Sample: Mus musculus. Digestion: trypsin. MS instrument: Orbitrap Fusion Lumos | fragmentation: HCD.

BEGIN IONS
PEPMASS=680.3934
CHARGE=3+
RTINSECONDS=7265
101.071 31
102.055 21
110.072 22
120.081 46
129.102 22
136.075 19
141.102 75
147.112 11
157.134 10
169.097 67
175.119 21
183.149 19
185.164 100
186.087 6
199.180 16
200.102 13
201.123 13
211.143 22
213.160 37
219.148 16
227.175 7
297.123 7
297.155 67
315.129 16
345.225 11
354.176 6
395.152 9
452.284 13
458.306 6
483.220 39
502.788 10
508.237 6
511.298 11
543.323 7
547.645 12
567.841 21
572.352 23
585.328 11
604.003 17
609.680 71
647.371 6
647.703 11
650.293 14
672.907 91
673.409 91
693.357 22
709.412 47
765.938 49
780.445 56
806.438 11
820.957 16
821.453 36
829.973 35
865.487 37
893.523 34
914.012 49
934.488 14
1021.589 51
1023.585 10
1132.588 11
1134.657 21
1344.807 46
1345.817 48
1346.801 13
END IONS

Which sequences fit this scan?
1. VLPAQGEPLIQLAHNLGLR, probability 0.99

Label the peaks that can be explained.
immonium Q = 101.071 | immonium E = 102.055 | immonium H = 110.072 | internal PA-CO = 141.102 | internal PA = 169.097 | y1 = 175.119 | internal LP-CO = 183.149 | a2 = 185.164 | internal QG = 186.087 | internal LI-CO = 199.180 | internal AQ = 200.102 | internal LP = 211.143 | b2 = 213.160 | internal LI = 227.175 | internal PAQ = 297.155 | internal QGE = 315.129 | y3 = 345.225 | internal PAQG = 354.176 | internal PLIQ = 452.284 | y4 = 458.306 | internal PAQGE = 483.220 | y9-NH3++ = 502.788 | y9++ = 511.298 | y10++ = 567.841 | y5 = 572.352 | y17+++ = 609.680 | y18+++ = 647.371 | y18+++ isotope = 647.703 | y12++ = 672.907 | y12++ isotope = 673.409 | y6 = 709.412 | y14++ = 765.938 | y7 = 780.445 | y15-H2O++ = 820.957 | y15-NH3++ = 821.453 | y15++ = 829.973 | y16++ = 865.487 | y8 = 893.523 | y17++ = 914.012 | y9 = 1021.589 | y10 = 1134.657 | y12 = 1344.807 | y12 isotope = 1345.817